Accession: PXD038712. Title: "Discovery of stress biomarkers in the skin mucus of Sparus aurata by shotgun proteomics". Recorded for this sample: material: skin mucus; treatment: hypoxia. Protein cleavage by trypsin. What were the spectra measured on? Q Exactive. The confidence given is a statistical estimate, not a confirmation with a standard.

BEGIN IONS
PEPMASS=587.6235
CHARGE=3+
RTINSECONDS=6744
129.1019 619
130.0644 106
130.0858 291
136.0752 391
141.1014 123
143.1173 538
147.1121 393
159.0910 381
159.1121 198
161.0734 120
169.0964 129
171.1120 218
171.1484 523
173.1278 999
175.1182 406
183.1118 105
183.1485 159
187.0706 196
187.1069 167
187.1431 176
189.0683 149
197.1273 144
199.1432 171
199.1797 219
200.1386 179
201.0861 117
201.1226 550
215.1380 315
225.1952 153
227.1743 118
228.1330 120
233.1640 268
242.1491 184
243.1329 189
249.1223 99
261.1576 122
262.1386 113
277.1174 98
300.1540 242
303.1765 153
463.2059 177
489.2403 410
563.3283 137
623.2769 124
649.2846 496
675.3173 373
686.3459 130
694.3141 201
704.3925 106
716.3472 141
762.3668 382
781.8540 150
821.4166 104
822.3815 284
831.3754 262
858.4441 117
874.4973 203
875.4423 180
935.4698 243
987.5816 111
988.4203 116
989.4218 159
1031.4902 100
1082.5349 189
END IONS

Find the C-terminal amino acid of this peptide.
Residue: arginine (R).

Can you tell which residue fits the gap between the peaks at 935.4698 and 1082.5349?
Measured gap 147.0651 versus residue mass 147.0684: a match to phenylalanine (F).

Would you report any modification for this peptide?
Negative.

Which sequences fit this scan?
VVNNDHFLFWGEAGR
Estimated confidence: 99%

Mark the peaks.
mz,ion
159.09,imm. W
171.15,a_2
175.12,y_1
199.14,b_2
303.18,y_3
489.24,y_5
675.32,y_6
781.85,y_13^2
822.38,y_7
935.47,y_8
1082.53,y_9

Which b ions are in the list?
b2.

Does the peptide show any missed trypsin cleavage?
No.

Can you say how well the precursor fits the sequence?
The theoretical m/z is 587.6216, which gives an error of +3.2 ppm.